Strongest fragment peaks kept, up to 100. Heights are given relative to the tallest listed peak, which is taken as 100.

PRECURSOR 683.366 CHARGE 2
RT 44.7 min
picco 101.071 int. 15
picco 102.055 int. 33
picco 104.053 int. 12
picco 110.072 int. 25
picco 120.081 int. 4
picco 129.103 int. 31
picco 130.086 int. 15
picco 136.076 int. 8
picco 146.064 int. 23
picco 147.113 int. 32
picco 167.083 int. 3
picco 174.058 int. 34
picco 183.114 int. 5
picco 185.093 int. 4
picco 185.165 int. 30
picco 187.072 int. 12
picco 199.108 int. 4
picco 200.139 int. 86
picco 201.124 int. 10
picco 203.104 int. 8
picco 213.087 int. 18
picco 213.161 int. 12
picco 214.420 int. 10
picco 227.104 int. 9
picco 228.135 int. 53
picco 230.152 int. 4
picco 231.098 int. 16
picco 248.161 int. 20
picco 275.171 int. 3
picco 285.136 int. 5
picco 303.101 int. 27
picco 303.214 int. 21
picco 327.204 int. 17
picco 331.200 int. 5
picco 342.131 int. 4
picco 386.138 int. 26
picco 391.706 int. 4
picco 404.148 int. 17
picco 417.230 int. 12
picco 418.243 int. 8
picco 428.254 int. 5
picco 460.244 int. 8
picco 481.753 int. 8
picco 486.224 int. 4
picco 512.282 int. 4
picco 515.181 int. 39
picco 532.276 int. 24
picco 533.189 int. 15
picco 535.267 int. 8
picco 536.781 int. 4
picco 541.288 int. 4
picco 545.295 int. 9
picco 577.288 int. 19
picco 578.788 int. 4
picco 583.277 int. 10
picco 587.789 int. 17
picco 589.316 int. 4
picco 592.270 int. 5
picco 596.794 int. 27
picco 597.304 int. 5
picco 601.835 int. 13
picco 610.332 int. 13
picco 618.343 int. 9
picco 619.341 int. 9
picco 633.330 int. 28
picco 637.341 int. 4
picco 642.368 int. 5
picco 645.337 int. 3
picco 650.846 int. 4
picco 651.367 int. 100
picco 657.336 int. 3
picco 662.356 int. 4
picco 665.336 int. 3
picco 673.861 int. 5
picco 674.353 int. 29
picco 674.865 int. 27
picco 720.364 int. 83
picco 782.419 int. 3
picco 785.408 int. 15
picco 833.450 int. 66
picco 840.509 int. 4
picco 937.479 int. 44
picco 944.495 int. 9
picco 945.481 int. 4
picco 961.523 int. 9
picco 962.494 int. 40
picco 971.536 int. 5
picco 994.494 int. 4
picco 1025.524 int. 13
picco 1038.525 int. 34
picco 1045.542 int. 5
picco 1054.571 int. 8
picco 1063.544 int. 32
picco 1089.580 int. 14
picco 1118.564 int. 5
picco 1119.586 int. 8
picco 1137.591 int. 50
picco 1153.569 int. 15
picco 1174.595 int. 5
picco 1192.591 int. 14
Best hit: VLQTLREMM[Oxidation]TK
Certainty: probable, 85%
Modifications: oxidation on M9; Monoisotopic mass: 1364.7156 Da; Cleavages seen: 6 of 10; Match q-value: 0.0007; Protein: Inositol 1,4,5-trisphosphate-gated calcium channel ITPR1 (Itpr1, P11881); Neutral mass: 1364.717 Da
Assigned peaks: 101.07 is immonium Q, 102.06 is immonium E, 104.05 is immonium M, 129.10 is y1-H2O, 130.09 is y1-NH3, 147.11 is y1, 185.17 is a2, 213.16 is b2, 230.15 is y2-H2O, 248.16 is y2, 331.20 is y3-CH4SO, 545.30 is y9-CH4SO^2+, 577.29 is y9^2+, 651.37 is p-CH4SO^2+, 674.35 is p-H2O^2+, 674.87 is p-NH3^2+, 840.51 is b7, 971.54 is b8, 1025.52 is y8, 1054.57 is b9-CH4SO, 1089.58 is y9-CH4SO, 1118.56 is b9, 1153.57 is y9

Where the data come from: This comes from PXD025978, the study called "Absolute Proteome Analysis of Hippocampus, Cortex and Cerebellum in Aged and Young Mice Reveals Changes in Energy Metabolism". The sample derives from Mus musculus. The sample: strain: C57BL/10J; extract: SDS lysate, MED FASP LysC and trypsin digest. Enzymatic digestion was performed using trypsin. The fragmentation method was HCD, and the measurements were made on Q Exactive HF.